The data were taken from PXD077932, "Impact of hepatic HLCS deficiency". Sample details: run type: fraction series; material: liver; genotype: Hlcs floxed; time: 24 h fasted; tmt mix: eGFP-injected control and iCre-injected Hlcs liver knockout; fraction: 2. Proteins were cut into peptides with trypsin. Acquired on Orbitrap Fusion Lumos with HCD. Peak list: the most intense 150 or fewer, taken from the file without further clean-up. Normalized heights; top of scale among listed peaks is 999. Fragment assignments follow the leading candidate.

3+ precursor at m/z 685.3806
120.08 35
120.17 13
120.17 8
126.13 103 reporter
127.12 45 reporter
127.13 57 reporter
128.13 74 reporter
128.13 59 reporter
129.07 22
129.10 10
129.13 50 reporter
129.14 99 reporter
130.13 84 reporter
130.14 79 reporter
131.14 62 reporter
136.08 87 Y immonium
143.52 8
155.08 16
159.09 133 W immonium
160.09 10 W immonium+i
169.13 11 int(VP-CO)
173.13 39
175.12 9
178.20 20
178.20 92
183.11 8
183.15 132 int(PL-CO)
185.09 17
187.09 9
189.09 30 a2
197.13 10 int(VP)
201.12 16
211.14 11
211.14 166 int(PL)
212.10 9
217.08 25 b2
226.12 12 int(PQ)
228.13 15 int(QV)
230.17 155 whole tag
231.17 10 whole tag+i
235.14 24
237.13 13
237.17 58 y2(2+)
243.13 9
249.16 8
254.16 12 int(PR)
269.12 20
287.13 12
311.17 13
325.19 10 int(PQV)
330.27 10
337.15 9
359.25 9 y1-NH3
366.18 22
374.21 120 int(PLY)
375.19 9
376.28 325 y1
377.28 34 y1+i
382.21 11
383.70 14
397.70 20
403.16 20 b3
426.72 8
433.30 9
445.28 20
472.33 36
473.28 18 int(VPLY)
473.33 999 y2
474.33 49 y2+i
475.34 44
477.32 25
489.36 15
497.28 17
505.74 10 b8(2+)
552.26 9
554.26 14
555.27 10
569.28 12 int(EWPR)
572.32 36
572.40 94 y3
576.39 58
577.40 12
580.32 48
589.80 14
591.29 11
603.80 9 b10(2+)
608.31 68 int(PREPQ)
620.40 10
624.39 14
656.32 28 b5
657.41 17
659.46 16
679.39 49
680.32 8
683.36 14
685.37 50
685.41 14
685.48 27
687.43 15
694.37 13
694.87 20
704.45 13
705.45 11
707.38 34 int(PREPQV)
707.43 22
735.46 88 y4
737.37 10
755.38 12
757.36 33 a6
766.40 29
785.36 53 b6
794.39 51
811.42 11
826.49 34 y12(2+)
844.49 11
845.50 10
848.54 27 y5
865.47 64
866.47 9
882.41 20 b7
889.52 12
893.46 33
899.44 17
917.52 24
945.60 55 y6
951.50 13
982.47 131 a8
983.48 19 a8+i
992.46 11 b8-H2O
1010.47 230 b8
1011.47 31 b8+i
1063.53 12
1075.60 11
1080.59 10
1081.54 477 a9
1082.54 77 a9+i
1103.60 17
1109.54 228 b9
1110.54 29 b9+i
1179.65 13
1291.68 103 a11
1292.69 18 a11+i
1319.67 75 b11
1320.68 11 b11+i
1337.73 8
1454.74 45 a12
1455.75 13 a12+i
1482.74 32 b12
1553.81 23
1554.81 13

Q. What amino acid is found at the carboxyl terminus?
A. It is lysine (K).

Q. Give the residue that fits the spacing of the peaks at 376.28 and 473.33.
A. The spacing of 97.05 matches proline (P), whose residue mass is 97.05.

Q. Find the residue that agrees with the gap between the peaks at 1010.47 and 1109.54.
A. With a residue mass of 99.07, valine (V) matches the gap of 99.07.

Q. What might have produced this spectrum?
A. SEWPREPQVPLYVPK(tmt)
Conf.: 99%

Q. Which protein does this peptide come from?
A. Epidermal growth factor receptor kinase substrate 8-like protein 2 (Eps8l2, Q99K30), residues 407 to 421.